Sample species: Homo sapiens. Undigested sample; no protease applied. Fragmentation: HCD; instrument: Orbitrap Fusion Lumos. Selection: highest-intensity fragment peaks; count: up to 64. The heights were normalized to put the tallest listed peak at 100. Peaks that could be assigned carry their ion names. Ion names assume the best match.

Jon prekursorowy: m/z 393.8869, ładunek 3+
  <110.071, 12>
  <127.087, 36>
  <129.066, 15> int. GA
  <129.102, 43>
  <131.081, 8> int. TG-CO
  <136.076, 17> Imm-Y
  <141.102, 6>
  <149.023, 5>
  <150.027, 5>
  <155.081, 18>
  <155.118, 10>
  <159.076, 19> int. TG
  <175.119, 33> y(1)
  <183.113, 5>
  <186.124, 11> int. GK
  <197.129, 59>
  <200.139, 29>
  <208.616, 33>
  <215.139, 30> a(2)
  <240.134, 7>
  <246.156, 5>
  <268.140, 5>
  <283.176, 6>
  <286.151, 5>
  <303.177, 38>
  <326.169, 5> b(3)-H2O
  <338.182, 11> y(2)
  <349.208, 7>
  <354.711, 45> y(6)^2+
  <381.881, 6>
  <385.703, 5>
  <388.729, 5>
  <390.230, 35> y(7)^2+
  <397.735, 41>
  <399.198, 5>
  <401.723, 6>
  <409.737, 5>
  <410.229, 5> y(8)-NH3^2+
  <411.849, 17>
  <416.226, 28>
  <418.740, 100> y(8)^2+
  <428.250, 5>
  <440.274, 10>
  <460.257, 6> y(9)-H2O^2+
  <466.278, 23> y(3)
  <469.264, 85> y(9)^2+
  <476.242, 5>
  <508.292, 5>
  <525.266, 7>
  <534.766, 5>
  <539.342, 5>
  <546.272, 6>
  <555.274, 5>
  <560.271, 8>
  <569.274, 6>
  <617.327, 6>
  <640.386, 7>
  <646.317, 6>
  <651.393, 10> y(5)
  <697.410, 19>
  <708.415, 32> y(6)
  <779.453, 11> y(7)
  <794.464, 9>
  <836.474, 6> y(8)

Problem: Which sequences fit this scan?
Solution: EITGAGGKKYR [high]